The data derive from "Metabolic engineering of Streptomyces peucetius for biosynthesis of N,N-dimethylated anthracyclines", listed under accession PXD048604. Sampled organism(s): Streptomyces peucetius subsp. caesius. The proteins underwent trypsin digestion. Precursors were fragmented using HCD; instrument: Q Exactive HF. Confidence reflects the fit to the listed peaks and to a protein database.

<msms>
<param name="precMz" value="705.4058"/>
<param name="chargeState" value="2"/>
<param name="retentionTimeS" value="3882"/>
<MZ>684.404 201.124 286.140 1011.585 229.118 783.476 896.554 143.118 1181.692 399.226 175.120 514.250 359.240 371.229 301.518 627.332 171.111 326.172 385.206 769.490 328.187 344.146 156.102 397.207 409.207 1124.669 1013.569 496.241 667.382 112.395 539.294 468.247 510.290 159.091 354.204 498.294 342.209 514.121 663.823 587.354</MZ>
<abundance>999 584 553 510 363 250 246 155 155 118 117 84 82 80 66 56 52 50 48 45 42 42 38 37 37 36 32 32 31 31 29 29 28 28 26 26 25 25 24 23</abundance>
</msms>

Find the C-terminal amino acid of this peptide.
Arginine (R)

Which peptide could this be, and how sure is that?
1. DIGIDLVPVEALR - 0.99

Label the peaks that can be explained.
m/z 175.120: y1
m/z 359.240: y3
m/z 587.354: y5
m/z 684.404: y6
m/z 783.476: y7
m/z 896.554: y8
m/z 1011.585: y9
m/z 1124.669: y10
m/z 1181.692: y11
m/z 229.118: b2
m/z 286.140: b3
m/z 399.226: b4
m/z 514.250: b5
m/z 627.332: b6
m/z 342.209: y3-NH3
m/z 667.382: y6-NH3
m/z 496.241: b5-H2O
m/z 201.124: a2
m/z 371.229: a4
m/z 143.118: int. IG-CO
m/z 171.111: int. IG
m/z 326.172: int. PVE
m/z 328.187: int. DLV
m/z 397.207: int. PVEA
m/z 510.290: int. PVEAL

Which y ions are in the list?
y1, y3, y5, y6, y7, y8, y9, y10 and y11.

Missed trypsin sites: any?
There are none.

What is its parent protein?
Anthranilate phosphoribosyltransferase (trpD, A0ABY6I760), residues 265 to 277.

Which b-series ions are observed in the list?
b2, b3, b4, b5 and b6.